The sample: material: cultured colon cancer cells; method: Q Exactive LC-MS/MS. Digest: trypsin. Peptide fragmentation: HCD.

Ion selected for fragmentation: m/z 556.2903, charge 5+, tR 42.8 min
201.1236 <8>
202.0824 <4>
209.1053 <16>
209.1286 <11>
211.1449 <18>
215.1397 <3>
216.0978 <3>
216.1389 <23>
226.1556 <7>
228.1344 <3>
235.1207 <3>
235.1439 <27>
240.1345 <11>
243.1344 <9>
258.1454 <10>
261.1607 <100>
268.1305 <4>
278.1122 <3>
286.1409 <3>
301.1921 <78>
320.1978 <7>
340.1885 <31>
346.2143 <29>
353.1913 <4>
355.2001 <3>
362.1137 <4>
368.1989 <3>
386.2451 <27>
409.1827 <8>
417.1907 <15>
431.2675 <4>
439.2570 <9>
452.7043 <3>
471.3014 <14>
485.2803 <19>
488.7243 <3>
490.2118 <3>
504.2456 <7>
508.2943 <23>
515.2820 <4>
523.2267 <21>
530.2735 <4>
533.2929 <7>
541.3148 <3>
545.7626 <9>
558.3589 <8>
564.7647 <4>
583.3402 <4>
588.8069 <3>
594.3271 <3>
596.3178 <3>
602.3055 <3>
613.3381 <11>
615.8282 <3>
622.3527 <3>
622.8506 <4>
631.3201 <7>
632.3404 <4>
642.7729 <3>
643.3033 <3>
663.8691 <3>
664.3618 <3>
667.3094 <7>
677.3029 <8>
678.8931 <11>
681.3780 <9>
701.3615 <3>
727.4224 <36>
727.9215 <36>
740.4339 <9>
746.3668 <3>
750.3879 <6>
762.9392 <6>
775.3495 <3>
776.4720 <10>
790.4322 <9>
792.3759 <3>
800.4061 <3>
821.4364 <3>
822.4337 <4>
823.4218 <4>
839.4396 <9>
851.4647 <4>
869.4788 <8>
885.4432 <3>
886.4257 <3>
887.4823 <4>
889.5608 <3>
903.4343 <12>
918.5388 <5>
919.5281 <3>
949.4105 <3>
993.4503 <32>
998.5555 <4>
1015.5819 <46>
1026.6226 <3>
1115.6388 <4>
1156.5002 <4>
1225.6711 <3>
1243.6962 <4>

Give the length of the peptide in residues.
Residue count: 24.

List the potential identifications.
SNC[Carbamidomethyl]KPSTFAYPAPLEVPKEKEKEK
How sure: secure

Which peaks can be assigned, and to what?
b2 202.0824, y2-H2O 258.1454, internal PST-H2O 268.1305, internal PST 286.1409, internal PLE 340.1885, internal PKE 355.2001, b3 362.1137, y3-H2O 386.2451, internal PLEV 439.2570, b8-H2O(2+) 452.7043, y12(3+) 485.2803, b4 490.2118, internal PSTFA 504.2456, y8(2+) 508.2943, y4-H2O 515.2820, y4 533.2929, y14(3+) 541.3148, y10-H2O(2+) 613.3381, y10(2+) 622.3527, y10(2+) M+1 622.8506, internal PSTFAY 667.3094, y11(2+) 678.8931, y12(2+) 727.4224, y12(2+) M+1 727.9215, internal PKEKEK 740.4339, y13(2+) 762.9392, b7 775.3495, y6 790.4322, y7 918.5388, b9 993.4503, y8-NH3 998.5555, y8 1015.5819, b10 1156.5002, y10-H2O 1225.6711, y10 1243.6962

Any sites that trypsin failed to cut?
3 missed: after K18, K20 and K22.

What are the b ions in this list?
b2, b3, b4, b7, b9 and b10.

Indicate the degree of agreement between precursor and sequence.
Calculation gives m/z 556.2894, hence an error of +1.6 ppm.

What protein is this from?
26S proteasome non-ATPase regulatory subunit 1 (PSMD1, Q99460), residues 804 to 827.